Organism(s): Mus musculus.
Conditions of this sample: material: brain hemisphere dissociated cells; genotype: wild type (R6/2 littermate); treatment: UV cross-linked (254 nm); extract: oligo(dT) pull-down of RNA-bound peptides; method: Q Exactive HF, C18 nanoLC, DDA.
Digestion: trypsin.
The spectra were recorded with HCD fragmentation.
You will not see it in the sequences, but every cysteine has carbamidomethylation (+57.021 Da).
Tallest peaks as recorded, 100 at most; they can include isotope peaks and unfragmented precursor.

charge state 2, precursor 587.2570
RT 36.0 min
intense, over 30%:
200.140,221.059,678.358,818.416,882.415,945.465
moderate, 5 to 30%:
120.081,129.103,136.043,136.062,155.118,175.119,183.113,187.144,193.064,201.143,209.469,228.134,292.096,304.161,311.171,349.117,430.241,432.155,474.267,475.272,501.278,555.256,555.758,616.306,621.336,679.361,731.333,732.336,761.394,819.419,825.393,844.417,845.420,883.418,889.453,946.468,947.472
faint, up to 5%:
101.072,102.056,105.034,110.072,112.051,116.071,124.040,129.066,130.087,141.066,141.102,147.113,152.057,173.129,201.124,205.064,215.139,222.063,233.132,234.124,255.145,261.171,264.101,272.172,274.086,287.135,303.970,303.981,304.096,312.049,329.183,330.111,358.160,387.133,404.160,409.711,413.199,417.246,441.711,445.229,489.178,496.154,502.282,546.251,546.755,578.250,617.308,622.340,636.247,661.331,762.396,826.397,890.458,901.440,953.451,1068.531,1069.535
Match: M[Dioxidation]GAGM[Oxidation]GFGLER - probable, 85%; or another sequence or form - outside chance, 15%
Molecular formula: C47H76N14O17S2 | Monoisotopic mass: 1172.4954 Da | Precursor error: +3.4 ppm | Cleavages seen: 9 of 10 | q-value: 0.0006 | Source protein: Heterogeneous nuclear ribonucleoprotein M (Hnrnpm, Q9D0E1) | Protein positions: 485-495 | Organism: Mus musculus | Observed mass: 1172.499 Da | Residues whose order the peaks leave open: M1-G2
Fragment annotation:
- 221.06: b2
- 678.36: y6
- 818.42: y8-CH4SO
- 882.42: y8
- 474.27: y4
- 175.12: y1
- 193.06: a2
- 292.10: b3
- 679.36: y6+i
- 819.42: y8-CH4SO+i
- 432.16: b5-CH4SO
- 761.39: y7-CH4SO
- 883.42: y8+i
- 825.39: y7
- 349.12: b4
- 621.34: y5
- 304.16: y2
- 555.26: precursor-CH4SO^2
- 311.17: y5^2
- 136.04: a1
- 889.45: y9-CH4SO
- 120.08: imm. F
- 555.76: precursor-CH4SO^2+i
- 475.27: y4+i
- 264.10: a3
- 578.25: precursor-H2O^2
- 953.45: y9
- 205.06: int. GM[Oxidation]
- 222.06: b2+i
- 409.71: y8-CH4SO^2
- 636.25: b7-CH4SO
- 890.46: y9-CH4SO+i
- 489.18: b6-CH4SO
- 622.34: y5+i
- 417.25: y3
- 101.07: int. GA-CO
- 826.40: y7+i
- 496.15: b5
- 274.09: b3-H2O
- 287.14: y2-NH3
- 441.71: y8^2
- 102.06: imm. E
- 413.20: y7^2
- 762.40: y7-CH4SO+i
- 661.33: y6-NH3
- 129.07: int. GA